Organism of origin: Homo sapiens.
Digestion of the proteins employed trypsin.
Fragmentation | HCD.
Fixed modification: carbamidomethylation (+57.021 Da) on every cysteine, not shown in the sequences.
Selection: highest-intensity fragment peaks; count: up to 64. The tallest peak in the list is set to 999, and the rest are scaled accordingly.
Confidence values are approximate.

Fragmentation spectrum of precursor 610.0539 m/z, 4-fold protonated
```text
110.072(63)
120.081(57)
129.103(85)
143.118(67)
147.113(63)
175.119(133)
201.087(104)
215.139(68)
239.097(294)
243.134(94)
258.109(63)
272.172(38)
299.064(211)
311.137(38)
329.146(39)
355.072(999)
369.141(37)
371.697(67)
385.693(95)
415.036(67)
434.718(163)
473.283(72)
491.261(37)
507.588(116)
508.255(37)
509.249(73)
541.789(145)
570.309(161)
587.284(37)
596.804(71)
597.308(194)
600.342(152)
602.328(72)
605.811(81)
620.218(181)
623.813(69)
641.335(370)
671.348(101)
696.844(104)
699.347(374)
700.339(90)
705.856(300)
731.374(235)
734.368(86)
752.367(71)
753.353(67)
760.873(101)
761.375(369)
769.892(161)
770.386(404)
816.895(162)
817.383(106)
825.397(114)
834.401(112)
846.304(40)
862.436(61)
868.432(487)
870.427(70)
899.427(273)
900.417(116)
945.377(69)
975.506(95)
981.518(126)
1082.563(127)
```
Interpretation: GLRDQEAEQEAQTIHEENIAR
How sure: 0.99
PTMs: none
Formula: C99H161N33O39
Calculated mass: 2436.1629 Da
Explained intensity: 61%
Protein match: RNA polymerase II-associated protein 1 (RPAP1, Q9BWH6)
Residues: 214-234
Species: Homo sapiens
Measured neutral mass: 2436.186 Da
Fragment annotation:
mz,ion
110.072,immonium H
143.118,a2
175.119,y1
201.087,internal-EA
215.139,internal-TI
258.109,internal-QE
311.137,internal-QEA-H2O
329.146,internal-QEA
385.693,b7++
434.718,y7++
473.283,y4
491.261,y8++
541.789,y9++
570.309,b5
596.804,y10-H2O++
597.308,y10-NH3++
602.328,y5
605.811,y10++
641.335,y11++
671.348,a6
696.844,y12-H2O++
699.347,b6
705.856,y12++
731.374,y6
752.367,b7-H2O
753.353,b7-NH3
760.873,y13-H2O++
761.375,y13-NH3++
769.892,y13++
770.386,b7
825.397,y14-H2O++
834.401,y14++
868.432,y7
899.427,b8
981.518,y8
1082.563,y9